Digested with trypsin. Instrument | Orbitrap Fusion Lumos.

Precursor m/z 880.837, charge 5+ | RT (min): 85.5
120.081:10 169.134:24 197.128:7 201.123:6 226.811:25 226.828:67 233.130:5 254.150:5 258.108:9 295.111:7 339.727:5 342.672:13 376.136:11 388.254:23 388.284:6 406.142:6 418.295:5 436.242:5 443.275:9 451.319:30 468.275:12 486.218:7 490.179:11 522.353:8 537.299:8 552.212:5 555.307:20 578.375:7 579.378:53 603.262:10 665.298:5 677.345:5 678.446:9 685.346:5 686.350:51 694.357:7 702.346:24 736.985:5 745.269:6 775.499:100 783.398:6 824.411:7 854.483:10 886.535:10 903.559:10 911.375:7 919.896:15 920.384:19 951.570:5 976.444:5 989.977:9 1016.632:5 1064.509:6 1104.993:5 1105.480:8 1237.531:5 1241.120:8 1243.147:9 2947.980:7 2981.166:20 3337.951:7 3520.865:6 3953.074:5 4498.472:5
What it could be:
1) (+304.21)-YSMPVPM(+15.99)MNIINGGEHADNNVDIQEFM(+15.99)IQPVGAK(+304.21) (speculative)
2) (+304.21)-YSMPVPM(+15.99)M(+15.99)NIINGGEHADNNVDIQEFMIQPVGAK(+304.21) (speculative)
3) (+304.21)-YSMPVPMM(+15.99)NIINGGEHADNNVDIQEFM(+15.99)IQPVGAK(+304.21) (speculative)
The fragments leave the site open.
Peaks accounted for (first sequence):
120.081 10 Imm-F
169.134 24 internal PV-28
197.128 7 internal PV
201.123 6 none
226.811 25 none
226.828 67 none
233.130 5 none
254.150 5 internal PVG
258.108 9 internal QE
295.111 7 internal FM(+15.99)
339.727 5 y4(2+)
342.672 13 none
376.136 11 internal PM(+15.99)M
388.254 23 y5(2+)
388.284 6 none
406.142 6 none
418.295 5 none
436.242 5 none
443.275 9 none
451.319 30 y1
468.275 12 b1
486.218 7 internal DIQE
490.179 11 internal PM(+15.99)MN
522.353 8 y2
537.299 8 b2-18
552.212 5 internal QEFM(+15.99)
555.307 20 b2
578.375 7 none
579.378 53 y3
603.262 10 internal PM(+15.99)MNI
665.298 5 none
677.345 5 none
678.446 9 y4
685.346 5 none
686.350 51 b3
694.357 7 none
702.346 24 none
736.985 5 none
745.269 6 none
775.499 100 y5
783.398 6 b4
824.411 7 none
854.483 10 none
886.535 10 y6-17
903.559 10 y6
911.375 7 none
919.896 15 none
920.384 19 none
951.570 5 none
976.444 5 none
989.977 9 none
1016.632 5 y7
1064.509 6 none
1104.993 5 none
1105.480 8 none
1237.531 5 none
1241.120 8 none
1243.147 9 none
2947.980 7 none
2981.166 20 none
3337.951 7 none
3520.865 6 none
3953.074 5 none
4498.472 5 none